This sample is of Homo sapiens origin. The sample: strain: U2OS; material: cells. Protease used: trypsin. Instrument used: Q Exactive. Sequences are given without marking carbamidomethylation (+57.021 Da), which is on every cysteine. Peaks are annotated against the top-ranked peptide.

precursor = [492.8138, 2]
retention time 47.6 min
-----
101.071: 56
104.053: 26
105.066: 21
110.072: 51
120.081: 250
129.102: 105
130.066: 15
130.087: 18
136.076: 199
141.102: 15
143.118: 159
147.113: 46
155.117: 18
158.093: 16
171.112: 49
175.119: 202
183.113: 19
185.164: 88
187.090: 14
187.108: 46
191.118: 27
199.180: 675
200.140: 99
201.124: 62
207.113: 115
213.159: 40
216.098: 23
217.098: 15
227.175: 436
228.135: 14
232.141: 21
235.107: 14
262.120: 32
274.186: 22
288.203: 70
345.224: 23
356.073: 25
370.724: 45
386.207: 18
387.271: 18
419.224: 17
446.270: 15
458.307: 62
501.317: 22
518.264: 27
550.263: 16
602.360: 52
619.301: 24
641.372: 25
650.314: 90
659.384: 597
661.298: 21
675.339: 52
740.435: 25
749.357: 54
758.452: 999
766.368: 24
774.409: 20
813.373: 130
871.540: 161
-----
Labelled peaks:
158.093: y1-NH3
175.119: y1
185.164: int LV-CO
199.180: a2
200.140: int NL-CO
213.159: int LV
216.098: int TN
227.175: b2
228.135: int NL
274.186: y2
370.724: y7-H2O++
387.271: y3
501.317: y4
602.360: y5
641.372: y6-H2O
659.384: y6
740.435: y7-H2O
758.452: y7
871.540: y8
Top candidate: ILVGTNLVR [very high, 99%]
Monoisotopic mass: 983.6128 Da; Mass error: +0.3 ppm; Explained intensity: 63%; Source protein: Vacuolar protein sorting-associated protein 35 (VPS35, Q96QK1); Position in protein: 218-226; Protein's organism: Homo sapiens; Precursor neutral mass: 983.613 Da